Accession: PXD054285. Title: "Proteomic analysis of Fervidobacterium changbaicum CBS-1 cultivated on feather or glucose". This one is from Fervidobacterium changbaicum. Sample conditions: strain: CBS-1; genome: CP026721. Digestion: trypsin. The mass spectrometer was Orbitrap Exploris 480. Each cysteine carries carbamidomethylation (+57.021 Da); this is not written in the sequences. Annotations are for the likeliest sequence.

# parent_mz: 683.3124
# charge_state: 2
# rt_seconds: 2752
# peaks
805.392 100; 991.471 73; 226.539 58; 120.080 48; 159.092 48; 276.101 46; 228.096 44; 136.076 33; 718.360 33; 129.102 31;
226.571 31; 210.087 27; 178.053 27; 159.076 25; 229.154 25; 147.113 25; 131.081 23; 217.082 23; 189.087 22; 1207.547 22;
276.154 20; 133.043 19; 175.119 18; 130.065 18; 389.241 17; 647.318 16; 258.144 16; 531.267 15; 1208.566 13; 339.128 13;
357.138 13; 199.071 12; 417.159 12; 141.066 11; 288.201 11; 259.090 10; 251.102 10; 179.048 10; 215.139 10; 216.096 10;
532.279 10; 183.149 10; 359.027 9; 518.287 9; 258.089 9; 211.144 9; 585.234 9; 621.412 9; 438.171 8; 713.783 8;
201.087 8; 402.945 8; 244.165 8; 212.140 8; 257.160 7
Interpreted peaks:
* 805.39 = y7
* 991.47 = y8
* 159.09 = imm W
* 228.10 = b3-H2O
* 718.36 = y6
* 129.10 = y1-H2O
* 159.08 = b2
* 147.11 = y1
* 131.08 = a2
* 217.08 = internal SE
* 189.09 = internal TS
* 1207.55 = y10
* 276.15 = y2
* 389.24 = y3
* 647.32 = y5
* 258.14 = y2-H2O
* 357.14 = b4-H2O
* 199.07 = internal SE-H2O
* 417.16 = internal SAEE
* 141.07 = b2-H2O
* 259.09 = internal EE
* 201.09 = internal AE
Proposed peptides:
1) GTSEWSAEEIEK | very high
Modified residues: none | Chemical formula: C58H88N14O24 | Theoretical neutral mass: 1364.6096 Da | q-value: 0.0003 | Taxon: Fervidobacterium changbaicum | Order taken from the database: G1-T2, S3-E4